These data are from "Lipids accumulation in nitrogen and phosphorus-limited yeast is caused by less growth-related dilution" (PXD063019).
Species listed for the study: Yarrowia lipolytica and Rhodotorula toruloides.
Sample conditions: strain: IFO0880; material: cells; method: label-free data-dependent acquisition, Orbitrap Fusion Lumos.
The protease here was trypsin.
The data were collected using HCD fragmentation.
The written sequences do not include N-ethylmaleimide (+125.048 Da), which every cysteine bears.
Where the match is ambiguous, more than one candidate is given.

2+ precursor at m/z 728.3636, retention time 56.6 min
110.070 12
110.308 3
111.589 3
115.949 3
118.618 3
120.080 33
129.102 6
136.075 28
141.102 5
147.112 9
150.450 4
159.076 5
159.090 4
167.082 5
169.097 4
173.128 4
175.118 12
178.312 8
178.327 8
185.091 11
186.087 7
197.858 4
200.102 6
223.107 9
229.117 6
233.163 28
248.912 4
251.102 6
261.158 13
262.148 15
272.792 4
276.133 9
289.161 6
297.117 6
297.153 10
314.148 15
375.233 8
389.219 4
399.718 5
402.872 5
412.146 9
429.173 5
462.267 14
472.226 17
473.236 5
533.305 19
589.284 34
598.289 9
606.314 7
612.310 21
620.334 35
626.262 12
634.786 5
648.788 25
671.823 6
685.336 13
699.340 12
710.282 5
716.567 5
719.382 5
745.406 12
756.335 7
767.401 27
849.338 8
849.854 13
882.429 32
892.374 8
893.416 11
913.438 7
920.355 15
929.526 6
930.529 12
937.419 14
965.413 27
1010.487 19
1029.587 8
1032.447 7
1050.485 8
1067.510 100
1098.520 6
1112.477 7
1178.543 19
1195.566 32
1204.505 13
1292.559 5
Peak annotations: {"y1 +R": 175.118, "y2 +S": 262.148, "y3 +I": 375.233, "y4 +S": 462.267, "y5 +A": 533.305, "y6 +S": 620.334, "y7 +F": 767.401, "y8 +D": 882.429, "y9 +Q": 1010.487, "y10 +G": 1067.510, "y11 +Q": 1195.566, "y11++": 598.289, "y12++ +F": 671.823, "b2 +LF": 261.158, "b3 +Q": 389.219, "y10-NH3": 1050.485, "y11-NH3": 1178.543, "y11-H2O++": 589.284, "a2": 233.163, "int(SA)": 159.076, "int(QG)": 186.087, "int(FQ)": 276.133, "int(QGQ)": 314.148, "int(QGQD)": 429.173, "immonium F": 120.080}
Putative peptide: LFQGQDFSASISR
Probability: 0.99
PTMs: none; Molecular formula: C64H98N18O21; Monoisotopic mass: 1454.7154 Da; Precursor error: -1.9 ppm; Matched intensity: 50%; Cleavages seen: 12 of 12; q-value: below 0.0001; Observed mass: 1454.713 Da; Stretches of unproven order: none